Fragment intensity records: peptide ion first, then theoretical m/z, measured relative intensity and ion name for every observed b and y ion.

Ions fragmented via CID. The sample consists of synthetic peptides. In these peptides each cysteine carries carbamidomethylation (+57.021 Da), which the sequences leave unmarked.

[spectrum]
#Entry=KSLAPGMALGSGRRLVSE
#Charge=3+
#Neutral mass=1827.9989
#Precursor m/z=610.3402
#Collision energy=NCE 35
MZ	Relative intensity	ion
850.96	100	y17^2+
807.44	28	y16^2+
715.38	24	y14^2+
750.90	10	y15^2+
400.26	2	b4

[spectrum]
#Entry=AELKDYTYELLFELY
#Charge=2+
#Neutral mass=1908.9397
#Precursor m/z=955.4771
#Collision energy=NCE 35
MZ	Relative intensity	ion
808.40	100	b13^2+
864.94	88	b14^2+
1339.68	77	b11
821.40	50	b7
926.49	46	y7
1226.59	43	b10
855.44	41	y13^2+
1486.75	34	b12
571.28	28	y4
1113.51	27	b9
984.47	24	b8
797.44	22	y6
670.34	21	b11^2+
1615.79	20	b13
743.88	19	b12^2+
613.80	18	b10^2+
684.36	14	y5
720.36	12	b6
1089.55	11	y8
424.21	7	y3
557.29	6	b5
295.17	5	y2
1190.60	5	y9
919.96	4	y14^2+
442.27	3	b4
492.74	2	b8^2+
1353.66	2	y10
1596.78	2	y12

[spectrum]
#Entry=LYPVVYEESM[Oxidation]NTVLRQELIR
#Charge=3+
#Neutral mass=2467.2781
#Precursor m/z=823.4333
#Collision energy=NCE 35
MZ	Relative intensity	ion
1096.57	100	y18^2+
948.98	25	y15^2+
998.51	23	y16^2+
814.49	10	y6
867.45	10	y14^2+
802.92	8	y13^2+
572.34	5	b5
738.40	5	y12^2+
277.15	3	b2
735.41	3	b6

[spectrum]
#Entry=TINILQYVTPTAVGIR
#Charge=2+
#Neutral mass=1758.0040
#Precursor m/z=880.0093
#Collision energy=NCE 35
MZ	Relative intensity	ion
814.48	100	y8
713.43	94	y7
1076.61	51	y10
913.55	48	y9
1204.67	40	y11
1046.59	31	b9
945.54	24	b8
846.47	20	b7
1317.75	17	y12
1414.79	14	b13
829.49	11	y15^2+
345.22	9	y3
683.41	9	b6
442.27	8	b4
555.35	8	b5
772.94	6	y14^2+
444.29	5	y4
1315.73	5	b12
288.20	4	y2
329.18	4	b3
538.81	4	y10^2+
659.38	4	y12^2+
515.33	3	y5
602.84	3	y11^2+
715.92	3	y13^2+
1584.90	3	b15
616.38	2	y6
1244.69	2	b11
1430.84	2	y13

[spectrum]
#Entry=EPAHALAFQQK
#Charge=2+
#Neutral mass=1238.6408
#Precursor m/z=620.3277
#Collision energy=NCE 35
MZ	Relative intensity	ion
555.81	100	y10^2+
837.43	96	b8
507.28	59	y9^2+
805.46	55	y7
734.42	43	y6
471.76	33	y8^2+
550.30	27	y4
690.36	16	b7
942.52	16	y8
403.23	12	y3
506.24	12	b5
275.17	10	y2
435.20	10	b4
547.27	10	b10^2+
965.48	10	b9
367.71	8	y6^2+
1093.54	8	b10
310.16	4	b6^2+
311.17	4	y5^2+
345.68	4	b7^2+
483.25	4	b9^2+
1013.55	4	y9
227.10	2	b2
298.14	2	b3
419.22	2	b8^2+

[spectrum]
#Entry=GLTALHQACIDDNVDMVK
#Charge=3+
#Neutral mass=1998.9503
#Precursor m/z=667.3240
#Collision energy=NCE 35
MZ	Relative intensity	ion
935.41	100	y8
915.43	89	y16^2+
927.43	84	b17^2+
648.31	59	b12^2+
604.77	58	y10^2+
533.28	55	b10^2+
591.32	55	y5
476.74	50	b9^2+
524.75	45	y9^2+
820.39	42	y7
829.39	41	y14^2+
492.25	38	y4
468.21	34	y8^2+
877.90	34	b16^2+
1048.50	31	y9
952.47	28	b9
705.36	27	y6
640.29	25	y11^2+
792.44	25	b8
1065.55	20	b10
246.18	19	y2
593.34	17	b6
754.86	17	b14^2+
812.38	16	b15^2+
864.91	14	y15^2+
772.85	12	y13^2+
272.16	8	b3
396.72	8	b8^2+
456.28	8	b5
343.20	6	b4
377.22	6	y3
704.32	6	y12^2+
1208.53	6	y10
410.70	5	y7^2+
721.40	5	b7
971.97	5	y17^2+
296.16	3	y5^2+
297.17	2	b6^2+
1180.58	2	b11

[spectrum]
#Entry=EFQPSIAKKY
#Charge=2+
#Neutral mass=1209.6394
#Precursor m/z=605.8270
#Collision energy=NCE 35
MZ	Relative intensity	ion
806.48	100	y7
515.29	22	b9^2+
310.18	16	y2
541.31	16	y9^2+
509.31	12	y4
405.18	9	b3
438.27	6	y3
467.77	6	y8^2+
901.48	6	b8
1029.57	6	b9
702.35	3	b6
773.38	3	b7
934.54	3	y8

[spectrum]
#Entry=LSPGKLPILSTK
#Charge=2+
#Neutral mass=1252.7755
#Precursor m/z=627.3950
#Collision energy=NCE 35
MZ	Relative intensity	ion
527.34	100	y10^2+
570.85	9	y11^2+
658.41	7	y6
771.50	5	y7
899.59	4	y8
1053.67	3	y10
596.38	2	b6
956.61	2	y9
335.19	1	y3
450.30	1	y8^2+

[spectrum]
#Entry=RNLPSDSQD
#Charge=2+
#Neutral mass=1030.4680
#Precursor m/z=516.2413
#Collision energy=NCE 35
MZ	Relative intensity	ion
384.24	100	b3
648.25	78	y6
449.72	66	b8^2+
385.69	53	b7^2+
683.35	45	b6
770.38	25	b7
568.32	13	b5
349.14	10	y3
898.44	9	b8
262.10	8	y2
271.15	5	b2
342.18	5	b6^2+
464.16	5	y4
481.29	5	b4
761.33	5	y7
551.19	3	y5

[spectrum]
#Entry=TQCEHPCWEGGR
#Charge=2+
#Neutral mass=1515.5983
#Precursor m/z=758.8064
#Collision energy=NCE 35
MZ	Relative intensity	ion
861.37	100	y7
656.25	35	b5
644.25	25	y10^2+
998.43	22	y8
1287.50	12	y10
1228.45	9	b9
418.20	7	y4
1127.47	7	y9
289.16	6	y3
604.28	6	y5
499.72	5	y8^2+
390.14	3	b3
519.19	3	b4
1099.41	3	b8
230.11	2	b2
764.31	2	y6
913.33	2	b7
431.19	1	y7^2+
708.28	1	y11^2+
1285.47	1	b10

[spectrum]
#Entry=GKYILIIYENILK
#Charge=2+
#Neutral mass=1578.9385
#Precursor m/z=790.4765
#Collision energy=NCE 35
MZ	Relative intensity	ion
761.97	100	y12^2+
1005.60	70	y8
779.43	69	y6
892.51	69	y7
688.44	52	b6
1118.68	43	y9
575.36	31	b5
616.37	25	y5
964.59	24	b8
660.88	22	b11^2+
801.52	22	b7
1433.84	21	b12
604.34	16	b10^2+
717.42	16	b12^2+
1394.83	15	y11
462.27	14	b4
1231.77	12	y10
547.32	11	b9^2+
487.32	9	y4
503.30	9	y8^2+
697.92	9	y11^2+
1093.63	9	b9
1207.67	9	b10
373.28	6	y3
482.80	6	b8^2+
1320.76	6	b11
349.19	5	b3
401.27	4	b7^2+
446.76	4	y7^2+
260.20	2	y2
390.22	2	y6^2+

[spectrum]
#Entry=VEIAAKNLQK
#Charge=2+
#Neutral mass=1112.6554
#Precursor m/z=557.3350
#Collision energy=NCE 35
MZ	Relative intensity	ion
443.28	100	y8^2+
772.47	68	y7
701.43	39	y6
507.80	37	y9^2+
885.55	37	y8
229.12	32	b2
967.56	27	b9
502.30	21	y4
630.39	21	y5
484.28	20	b5
342.20	12	b3
386.74	12	y7^2+
839.50	10	b8
351.22	9	y6^2+
413.24	9	b4
726.41	9	b7
612.37	7	b6
275.17	4	y2
388.26	4	y3
315.70	2	y5^2+
420.25	2	b8^2+
1014.59	2	y9